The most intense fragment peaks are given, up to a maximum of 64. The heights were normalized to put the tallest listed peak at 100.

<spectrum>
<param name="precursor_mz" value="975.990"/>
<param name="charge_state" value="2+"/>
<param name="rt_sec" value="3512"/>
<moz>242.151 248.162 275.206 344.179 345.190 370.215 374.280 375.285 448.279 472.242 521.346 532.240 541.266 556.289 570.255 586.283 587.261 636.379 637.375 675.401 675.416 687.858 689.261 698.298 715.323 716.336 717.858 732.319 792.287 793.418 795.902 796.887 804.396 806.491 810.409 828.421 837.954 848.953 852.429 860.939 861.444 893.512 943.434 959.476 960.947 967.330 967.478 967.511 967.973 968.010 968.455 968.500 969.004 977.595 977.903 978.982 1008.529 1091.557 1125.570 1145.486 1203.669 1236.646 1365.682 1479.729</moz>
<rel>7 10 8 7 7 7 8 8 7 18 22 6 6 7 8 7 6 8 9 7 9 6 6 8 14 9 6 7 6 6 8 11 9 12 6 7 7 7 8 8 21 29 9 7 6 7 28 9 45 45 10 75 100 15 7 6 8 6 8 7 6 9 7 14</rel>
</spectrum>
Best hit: TELQNELDDSGIDFVKK (99%)
Monoisotopic mass: 1949.9582 Da
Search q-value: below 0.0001
Precursor neutral mass: 1949.965 Da
Residues the ladder does not order: T1-E2, G11-I12
Fragment annotation: {"prec-NH3++ M+1": 967.973, "y8": 893.512, "prec-NH3++": 967.478, "y4": 521.346, "b4": 472.242, "b6": 715.323, "y13": 1479.729, "y7": 806.491, "y11": 1236.646, "b8": 943.434, "y14++": 804.396, "y5": 636.379, "y15++": 860.939, "y15-NH3++": 852.429, "y3": 374.280, "b6-NH3": 698.298, "y2": 275.206, "y9": 1008.529, "b5": 586.283, "b10": 1145.486, "b3": 344.179, "y12": 1365.682, "b7": 828.421, "b7-H2O": 810.409}

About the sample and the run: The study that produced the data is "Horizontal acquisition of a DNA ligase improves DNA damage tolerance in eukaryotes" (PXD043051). The specimen is from Adineta vaga. Sample conditions: material: whole animal soluble protein extract. The digesting enzyme was trypsin. Data were collected on timsTOF Pro.